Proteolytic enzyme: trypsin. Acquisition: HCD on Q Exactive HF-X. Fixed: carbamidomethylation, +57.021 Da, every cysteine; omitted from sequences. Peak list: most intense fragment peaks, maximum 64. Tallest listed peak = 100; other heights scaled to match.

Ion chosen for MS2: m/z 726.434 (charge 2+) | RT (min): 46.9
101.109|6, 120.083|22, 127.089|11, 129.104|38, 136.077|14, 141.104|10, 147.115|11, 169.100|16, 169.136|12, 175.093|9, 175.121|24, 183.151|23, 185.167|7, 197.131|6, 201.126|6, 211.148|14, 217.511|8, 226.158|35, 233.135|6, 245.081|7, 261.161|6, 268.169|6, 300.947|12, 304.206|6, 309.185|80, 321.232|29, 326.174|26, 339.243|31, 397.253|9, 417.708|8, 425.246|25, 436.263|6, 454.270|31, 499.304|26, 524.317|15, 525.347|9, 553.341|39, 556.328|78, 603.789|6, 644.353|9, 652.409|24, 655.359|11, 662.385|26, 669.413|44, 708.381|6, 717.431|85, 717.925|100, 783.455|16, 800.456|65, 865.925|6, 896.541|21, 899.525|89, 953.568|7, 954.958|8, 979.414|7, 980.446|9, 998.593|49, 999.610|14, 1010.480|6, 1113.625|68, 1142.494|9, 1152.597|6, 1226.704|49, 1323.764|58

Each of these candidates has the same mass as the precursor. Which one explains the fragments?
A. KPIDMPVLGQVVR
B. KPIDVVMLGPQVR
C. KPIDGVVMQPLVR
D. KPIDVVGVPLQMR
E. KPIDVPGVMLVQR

Best fit: B

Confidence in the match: confident
What each peak is: 717.925 = prec-NH3++, 899.525 = y8, 717.431 = prec-H2O++, 556.328 = y5, 1113.625 = y10, 800.456 = y7, 1323.764 = y12, 1226.704 = y11, 998.593 = y9, 669.413 = y6, 553.341 = b5, 226.158 = b2, 454.270 = b4, 339.243 = b3, 321.232 = b3-H2O, 499.304 = y4, 326.174 = int. PID, 662.385 = y12++, 425.246 = int. PIDV, 652.409 = b6, 175.121 = y1, 183.151 = int. PI-CO, 896.541 = b8, 783.455 = b7, 524.317 = int. PIDVV, 211.148 = int. PI, 655.359 = int. PIDVVM, 525.347 = a5, 953.568 = b9, 436.263 = b4-H2O, 101.109 = a1, 268.169 = int. LGP